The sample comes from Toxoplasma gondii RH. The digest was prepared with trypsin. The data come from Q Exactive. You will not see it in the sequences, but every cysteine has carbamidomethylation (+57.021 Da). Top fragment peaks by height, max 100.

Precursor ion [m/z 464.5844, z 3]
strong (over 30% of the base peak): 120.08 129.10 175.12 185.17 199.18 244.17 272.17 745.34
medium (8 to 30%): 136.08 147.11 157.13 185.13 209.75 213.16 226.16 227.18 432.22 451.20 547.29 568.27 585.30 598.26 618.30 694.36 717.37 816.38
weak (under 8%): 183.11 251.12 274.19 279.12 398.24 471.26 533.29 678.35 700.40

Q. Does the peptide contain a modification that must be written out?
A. Modifications to report: none.

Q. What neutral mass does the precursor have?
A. The neutral mass is 1390.731 Da, from (m/z − 1.00728) × 3.

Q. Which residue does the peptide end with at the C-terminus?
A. Lysine, written K.

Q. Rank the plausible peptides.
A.
1. KDVQNIFMATPK [99%]

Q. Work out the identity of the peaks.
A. 120.08 [imm F], 129.10 [y1-H2O], 147.11 [y1], 226.16 [y2-H2O], 244.17 [y2], 398.24 [y4-H2O], 471.26 [b4], 547.29 [y5], 568.27 [b5-NH3], 585.30 [b5], 694.36 [y6]

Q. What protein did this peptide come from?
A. RNA helicase (BN1205_037430, B9Q0C6), residues 217 to 228.

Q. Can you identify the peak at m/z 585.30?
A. m/z 585.30 represents b5, namely the first 5 residues (KDVQN), charge 1+.